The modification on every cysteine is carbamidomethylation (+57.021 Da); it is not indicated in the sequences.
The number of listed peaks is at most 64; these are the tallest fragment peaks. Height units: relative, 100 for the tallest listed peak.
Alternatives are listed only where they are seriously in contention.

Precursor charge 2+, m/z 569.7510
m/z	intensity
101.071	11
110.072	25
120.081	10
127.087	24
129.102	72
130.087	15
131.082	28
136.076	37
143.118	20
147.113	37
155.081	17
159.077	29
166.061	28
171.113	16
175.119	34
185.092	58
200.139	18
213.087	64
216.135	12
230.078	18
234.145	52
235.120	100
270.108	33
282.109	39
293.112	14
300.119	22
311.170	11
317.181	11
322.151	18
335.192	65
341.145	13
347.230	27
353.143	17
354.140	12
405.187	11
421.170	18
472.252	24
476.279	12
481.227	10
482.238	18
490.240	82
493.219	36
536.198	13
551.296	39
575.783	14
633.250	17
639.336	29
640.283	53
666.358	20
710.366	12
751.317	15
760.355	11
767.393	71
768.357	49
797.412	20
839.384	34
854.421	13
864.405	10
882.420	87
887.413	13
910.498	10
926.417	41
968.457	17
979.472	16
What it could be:
1) DPSAQFGTCR, 99%
PTMs: only the fixed ones | Molecular formula: C46H71N15O17S | Precursor error: +0.1 ppm | Matched intensity: 24% | Backbone bonds with an ion: 5 of 9 | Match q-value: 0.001 | Measured neutral mass: 1137.487 Da | Peptide ends: one end was not made by the enzyme
Matched peaks: 213.087 b2, 185.092 a2, 640.283 y5, 926.417 y8, 282.109 b3-H2O, 493.219 y4, 839.384 y7, 175.119 y1, 300.119 b3, 353.143 b4-H2O, 751.317 y6-NH3, 101.071 Imm-Q, 120.081 Imm-F

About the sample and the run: The sample was sourced from Dreissena rostriformis bugensis. Quagga mussels (Dreissena bugensis) were exposed for nine days to microplastic particles of polyamide, polyethylene terephthalate, polystyrene or polylactic acid, or to ground mussel shell as a natural particle control. Behaviour, antioxidant enzyme activity and the digestive gland proteome were compared between exposure groups. Sample conditions: material: digestive gland. Enzymatic digestion was performed using trypsin. For these measurements the instrument was Q Exactive HF-X.